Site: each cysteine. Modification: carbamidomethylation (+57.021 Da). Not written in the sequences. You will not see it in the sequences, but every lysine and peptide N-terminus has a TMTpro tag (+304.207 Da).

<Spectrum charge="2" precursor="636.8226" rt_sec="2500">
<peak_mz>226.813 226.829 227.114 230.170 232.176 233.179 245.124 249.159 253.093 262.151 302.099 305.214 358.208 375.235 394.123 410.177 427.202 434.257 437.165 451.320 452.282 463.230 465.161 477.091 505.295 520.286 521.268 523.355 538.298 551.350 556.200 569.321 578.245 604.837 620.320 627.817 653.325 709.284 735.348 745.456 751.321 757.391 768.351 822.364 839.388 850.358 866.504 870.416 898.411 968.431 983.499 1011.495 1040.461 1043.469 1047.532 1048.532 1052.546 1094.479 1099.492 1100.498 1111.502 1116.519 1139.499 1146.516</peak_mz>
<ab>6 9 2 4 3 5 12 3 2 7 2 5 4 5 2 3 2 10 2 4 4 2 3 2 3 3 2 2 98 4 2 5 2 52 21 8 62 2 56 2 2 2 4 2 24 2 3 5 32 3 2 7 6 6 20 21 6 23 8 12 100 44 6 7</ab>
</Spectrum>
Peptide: EADDYISR
Reliability: 0.99
Lower-ranked matches: none
Matched intensity: 49% | Bonds covered: 6 of 7 | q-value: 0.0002 | Organism: Bdellovibrio bacteriovorus
Ion assignments: 262.151: y2 | 375.235: y3 | 538.298: y4 | 653.325: y5 | 768.351: y6 | 839.388: y7 | 434.257: b1 | 505.295: b2 | 620.320: b3 | 735.348: b4 | 898.411: b5 | 1011.495: b6 | 245.124: y2-17 | 358.208: y3-17 | 520.286: y4-18 | 521.268: y4-17 | 751.321: y6-17 | 822.364: y7-17 | 870.416: a5 | 983.499: a6 | 627.817: p-18^2 | 302.099: internal ADD | 394.123: internal DDY | 465.161: internal ADDY | 305.214: tag ion

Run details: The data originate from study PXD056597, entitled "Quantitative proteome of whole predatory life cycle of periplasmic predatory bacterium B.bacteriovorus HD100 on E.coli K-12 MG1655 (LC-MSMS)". organism=Bdellovibrio bacteriovorus HD100. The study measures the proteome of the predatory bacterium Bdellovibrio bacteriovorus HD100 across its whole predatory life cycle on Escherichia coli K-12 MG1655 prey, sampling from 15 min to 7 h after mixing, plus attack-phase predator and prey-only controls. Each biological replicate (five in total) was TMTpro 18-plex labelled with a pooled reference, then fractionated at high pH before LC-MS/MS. Sample conditions: strain: HD100 and K-12 MG1655; material: cell pellet; genotype: wild type; medium: Ca/HEPES buffer. The peptides come from proteins digested with trypsin. Spectra were acquired on Orbitrap Fusion Lumos.